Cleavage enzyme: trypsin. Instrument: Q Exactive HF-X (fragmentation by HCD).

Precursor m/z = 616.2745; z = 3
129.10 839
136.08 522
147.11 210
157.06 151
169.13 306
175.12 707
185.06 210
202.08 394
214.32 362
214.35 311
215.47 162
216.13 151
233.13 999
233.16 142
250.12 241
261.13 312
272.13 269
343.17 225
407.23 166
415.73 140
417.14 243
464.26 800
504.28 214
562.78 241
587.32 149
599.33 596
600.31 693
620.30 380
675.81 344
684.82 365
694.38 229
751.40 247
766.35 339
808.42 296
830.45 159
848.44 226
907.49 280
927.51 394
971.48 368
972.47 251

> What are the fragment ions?
y1 +R = 175.12 | y4 +ELS = 504.28 | y9(2+) = 562.78 | y10(2+) +D = 620.30 | y11(2+) +E = 684.82 | y12(2+) +Y = 766.35 | b2 +SN = 202.08 | y11-H2O(2+) = 675.81 | b2-NH3 = 185.06 | Y immonium = 136.08

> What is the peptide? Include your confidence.
SNNYEDFETDKELSR (prob. 0.99)

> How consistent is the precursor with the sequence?
Error in ppm: 0.0 (calculated m/z 616.2745).

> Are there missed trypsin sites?
The peptide has 1, after K11.